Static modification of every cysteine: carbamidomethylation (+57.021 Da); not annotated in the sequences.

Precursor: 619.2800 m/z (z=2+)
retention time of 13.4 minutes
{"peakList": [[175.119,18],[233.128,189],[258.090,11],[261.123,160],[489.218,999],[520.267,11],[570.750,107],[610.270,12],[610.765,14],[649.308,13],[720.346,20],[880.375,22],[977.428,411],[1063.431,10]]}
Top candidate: PYPCAECGKR
Confidence in the match: fairly high, 90%
Mods: only the fixed ones
Bond coverage: 7 of 9
Marked peaks: y_8^2 = 489.218 | y_8 = 977.428 | a_2 = 233.128 | b_2 = 261.123 | y_9^2 = 570.750 | y_7 = 880.375 | y_6 = 720.346 | y_1 = 175.119 | p-NH3^2 = 610.765 | y_5 = 649.308 | p-H2O^2 = 610.270 | y_4 = 520.267 | internal PC = 258.090 | b_9 = 1063.431

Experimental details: Recorded for this sample: run type: standard. Fragmentation used: HCD. The sample consists of synthetic peptides.